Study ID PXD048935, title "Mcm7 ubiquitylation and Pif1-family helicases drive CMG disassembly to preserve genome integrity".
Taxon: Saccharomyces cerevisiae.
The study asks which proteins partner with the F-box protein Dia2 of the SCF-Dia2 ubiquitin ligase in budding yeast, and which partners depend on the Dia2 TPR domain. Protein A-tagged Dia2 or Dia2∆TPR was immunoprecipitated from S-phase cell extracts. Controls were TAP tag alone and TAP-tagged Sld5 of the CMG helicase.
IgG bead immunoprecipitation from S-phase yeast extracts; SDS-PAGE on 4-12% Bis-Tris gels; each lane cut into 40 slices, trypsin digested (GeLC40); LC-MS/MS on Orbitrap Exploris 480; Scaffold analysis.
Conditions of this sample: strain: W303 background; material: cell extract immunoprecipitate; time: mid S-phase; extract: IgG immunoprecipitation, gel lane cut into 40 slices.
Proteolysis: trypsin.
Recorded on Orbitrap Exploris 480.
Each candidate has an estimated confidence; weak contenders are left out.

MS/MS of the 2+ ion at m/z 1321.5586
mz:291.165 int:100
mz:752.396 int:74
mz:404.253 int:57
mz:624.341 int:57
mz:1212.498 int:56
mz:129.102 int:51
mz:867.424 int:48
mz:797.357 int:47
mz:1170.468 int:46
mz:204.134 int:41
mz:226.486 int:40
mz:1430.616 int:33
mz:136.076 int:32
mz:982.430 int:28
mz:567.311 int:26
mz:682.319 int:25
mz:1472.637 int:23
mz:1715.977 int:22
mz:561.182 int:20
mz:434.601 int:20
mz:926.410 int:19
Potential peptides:
* KYNFEDEEDFIDDDDGAGYISGK - 99%
Formula: C115H160N26O46
Calculated mass: 2641.0980 Da
Mass error: +1.8 ppm
Explained intensity: 86%
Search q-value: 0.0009
Source protein: DNA polymerase alpha-binding protein (CTF4, Q01454)
Measured neutral mass: 2641.103 Da
Fragment ions: [(204.134, "y2+"), (291.165, "y3+"), (404.253, "y4+"), (567.311, "y5+"), (624.341, "y6+"), (752.396, "y8+"), (867.424, "y9+"), (982.430, "y10+"), (1212.498, "y12+"), (1472.637, "y14+"), (682.319, "b5+"), (797.357, "b6+"), (1170.468, "b9+"), (1430.616, "b11+"), (129.102, "y1-H2O+"), (136.076, "Y immonium")]